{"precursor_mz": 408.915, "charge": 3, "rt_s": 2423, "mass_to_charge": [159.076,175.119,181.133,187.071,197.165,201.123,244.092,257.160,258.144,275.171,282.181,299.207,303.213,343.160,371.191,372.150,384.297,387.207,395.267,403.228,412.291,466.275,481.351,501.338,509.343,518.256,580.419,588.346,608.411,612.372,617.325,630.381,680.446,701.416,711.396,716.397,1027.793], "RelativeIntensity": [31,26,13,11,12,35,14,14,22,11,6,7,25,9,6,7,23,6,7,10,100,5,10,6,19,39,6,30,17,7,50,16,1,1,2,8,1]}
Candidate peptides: {"KVALPVVDQQK": "99%"}
Mods: none; Calculated mass: 1223.7238 Da; Share of listed intensity explained: 62%; Backbone bonds with an ion: 7 of 10; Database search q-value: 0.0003; Residues the ladder does not order: K1-A3, Q10-K11
Assignments:
244.09,int DQ
257.16,y_2-H2O+
258.14,y_2-NH3+
275.17,y_2+
282.18,b_3-NH3+
299.21,b_3+
343.16,int VDQ
372.15,int DQQ
384.30,a_4+
395.27,b_4-NH3+
403.23,y_3+
412.29,b_4+
481.35,a_5+
509.34,b_5+
518.26,y_4+
580.42,a_6+
608.41,b_6+
617.33,y_5+
716.40,y_6+

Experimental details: This sample is of Salmo salar origin. Recorded for this sample: material: blood plasma. Enzymatic digestion was performed using trypsin. Measured on Q Exactive.